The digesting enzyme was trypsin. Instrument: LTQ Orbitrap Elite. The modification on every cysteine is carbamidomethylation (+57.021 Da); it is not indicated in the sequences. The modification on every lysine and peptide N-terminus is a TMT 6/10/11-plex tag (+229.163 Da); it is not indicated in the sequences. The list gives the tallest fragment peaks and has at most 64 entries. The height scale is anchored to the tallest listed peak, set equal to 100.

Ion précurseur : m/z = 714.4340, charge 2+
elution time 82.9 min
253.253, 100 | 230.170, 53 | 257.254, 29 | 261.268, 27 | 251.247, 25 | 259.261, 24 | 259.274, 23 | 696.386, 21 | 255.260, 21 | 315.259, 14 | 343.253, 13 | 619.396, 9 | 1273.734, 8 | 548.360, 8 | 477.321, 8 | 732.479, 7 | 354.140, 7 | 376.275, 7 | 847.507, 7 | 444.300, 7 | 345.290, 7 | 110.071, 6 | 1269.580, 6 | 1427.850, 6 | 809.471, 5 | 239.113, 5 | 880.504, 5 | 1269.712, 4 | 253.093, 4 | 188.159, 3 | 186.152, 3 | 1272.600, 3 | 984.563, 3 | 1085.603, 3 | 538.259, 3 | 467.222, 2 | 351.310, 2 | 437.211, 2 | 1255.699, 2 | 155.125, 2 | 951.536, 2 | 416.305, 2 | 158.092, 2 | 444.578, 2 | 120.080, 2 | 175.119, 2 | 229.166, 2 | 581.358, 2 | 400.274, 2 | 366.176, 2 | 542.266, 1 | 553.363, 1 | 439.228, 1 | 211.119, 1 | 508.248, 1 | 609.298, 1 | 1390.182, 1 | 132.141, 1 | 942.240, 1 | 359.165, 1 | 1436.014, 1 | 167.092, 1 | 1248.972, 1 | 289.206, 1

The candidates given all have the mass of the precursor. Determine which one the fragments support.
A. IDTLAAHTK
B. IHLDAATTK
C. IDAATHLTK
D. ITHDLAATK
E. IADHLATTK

Chosen: D (ITHDLAATK).

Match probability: 0.99
Identified fragments:
cleaved tag: 230.170
b4: 696.386
a1: 315.259
b1: 343.253
y4: 619.396
y3: 548.360
y2: 477.321
y5: 732.479
internal THD: 354.140
y1: 376.275
y6: 847.507
b2: 444.300
imm. H: 110.071
prec: 1427.850
b5: 809.471
b6: 880.504
y7: 984.563
y8: 1085.603
internal THDL: 467.222
internal HDLA: 437.211
b7: 951.536
a2: 416.305
b3: 581.358
internal HDL: 366.176
a3: 553.363